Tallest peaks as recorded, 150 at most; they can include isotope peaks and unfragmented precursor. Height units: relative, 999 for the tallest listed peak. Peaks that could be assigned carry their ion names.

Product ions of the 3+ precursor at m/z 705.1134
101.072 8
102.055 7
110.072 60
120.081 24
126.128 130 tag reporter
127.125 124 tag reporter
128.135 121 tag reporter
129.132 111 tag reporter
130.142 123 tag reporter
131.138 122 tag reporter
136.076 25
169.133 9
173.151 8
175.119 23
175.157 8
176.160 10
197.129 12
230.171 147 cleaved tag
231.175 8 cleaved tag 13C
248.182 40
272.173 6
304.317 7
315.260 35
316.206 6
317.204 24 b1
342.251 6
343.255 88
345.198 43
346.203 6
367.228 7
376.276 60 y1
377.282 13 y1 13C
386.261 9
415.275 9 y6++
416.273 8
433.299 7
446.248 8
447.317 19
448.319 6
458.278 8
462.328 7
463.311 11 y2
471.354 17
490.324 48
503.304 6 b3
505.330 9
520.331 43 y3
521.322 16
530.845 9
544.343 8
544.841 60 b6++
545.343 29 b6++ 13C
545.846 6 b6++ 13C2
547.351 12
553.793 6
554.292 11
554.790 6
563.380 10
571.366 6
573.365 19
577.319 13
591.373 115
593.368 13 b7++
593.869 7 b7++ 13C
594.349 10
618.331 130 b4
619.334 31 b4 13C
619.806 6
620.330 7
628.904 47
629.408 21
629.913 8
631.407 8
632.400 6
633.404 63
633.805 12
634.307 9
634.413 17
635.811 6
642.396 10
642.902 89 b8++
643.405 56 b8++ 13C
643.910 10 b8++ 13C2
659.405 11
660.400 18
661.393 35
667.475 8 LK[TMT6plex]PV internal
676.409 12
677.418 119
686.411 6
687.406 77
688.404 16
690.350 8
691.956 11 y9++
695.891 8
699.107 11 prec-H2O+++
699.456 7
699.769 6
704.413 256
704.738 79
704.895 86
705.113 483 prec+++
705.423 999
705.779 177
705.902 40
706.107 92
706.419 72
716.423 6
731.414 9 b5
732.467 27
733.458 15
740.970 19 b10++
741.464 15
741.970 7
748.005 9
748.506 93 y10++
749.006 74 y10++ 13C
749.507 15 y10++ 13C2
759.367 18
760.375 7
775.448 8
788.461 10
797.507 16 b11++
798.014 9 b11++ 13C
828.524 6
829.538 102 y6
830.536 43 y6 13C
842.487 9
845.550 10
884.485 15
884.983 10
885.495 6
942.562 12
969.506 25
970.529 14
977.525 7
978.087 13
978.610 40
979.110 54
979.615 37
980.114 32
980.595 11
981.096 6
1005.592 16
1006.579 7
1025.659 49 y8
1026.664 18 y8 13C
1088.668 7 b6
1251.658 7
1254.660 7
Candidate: [TMT6plex]-SVSN[Deamidated]LK[TMT6plex]PVPVIGSK[TMT6plex] (prob. 99%)
Formula: C88[13C]12H172N19[15N]3O26; Calculated mass: 2112.3127 Da; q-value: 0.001; Protein's organism: Rattus norvegicus; Observed mass: 2112.318 Da

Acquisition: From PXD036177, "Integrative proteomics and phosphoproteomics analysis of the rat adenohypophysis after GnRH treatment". Sample from Rattus norvegicus. Sample details: material: adenohypophysis; multiplexed conditions: negative control and GnRH (gonadorelin) treated. Digestion enzyme: trypsin. Mass spectrometer: Q Exactive HF. Fragmentation method: HCD.